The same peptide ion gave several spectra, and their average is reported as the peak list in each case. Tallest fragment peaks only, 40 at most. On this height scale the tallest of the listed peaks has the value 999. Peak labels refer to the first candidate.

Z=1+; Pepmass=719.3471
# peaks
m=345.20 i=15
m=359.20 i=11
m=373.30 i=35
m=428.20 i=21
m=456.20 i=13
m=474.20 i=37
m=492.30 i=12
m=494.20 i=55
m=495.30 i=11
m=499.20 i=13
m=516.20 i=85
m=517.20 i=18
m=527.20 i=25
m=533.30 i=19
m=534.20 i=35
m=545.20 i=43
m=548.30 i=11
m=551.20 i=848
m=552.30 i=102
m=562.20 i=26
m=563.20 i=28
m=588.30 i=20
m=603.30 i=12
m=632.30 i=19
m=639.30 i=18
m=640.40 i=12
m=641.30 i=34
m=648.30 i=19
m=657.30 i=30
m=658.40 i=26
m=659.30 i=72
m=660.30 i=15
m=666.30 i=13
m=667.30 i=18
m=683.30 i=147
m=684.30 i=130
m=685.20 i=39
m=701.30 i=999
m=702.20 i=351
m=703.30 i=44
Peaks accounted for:
mz,ion
494.20,y4+
495.30,y4+ isotope
527.20,b6-H2O+
551.20,y5+
552.30,y5+ isotope
701.30,precursor-H2O+
Suggested sequence: APGFGDR
Match confidence: 99%
Theoretical neutral mass: 718.3398 Da | From protein: Chaperonin GroEL (groEL, P0A6F5) | Organism: Escherichia coli | Residues whose order the peaks leave open: A1-P2, F4-R7

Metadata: Sample from Escherichia coli. Precursor fragmentation: CID. Fragment m/z values are accurate only to about 0.5.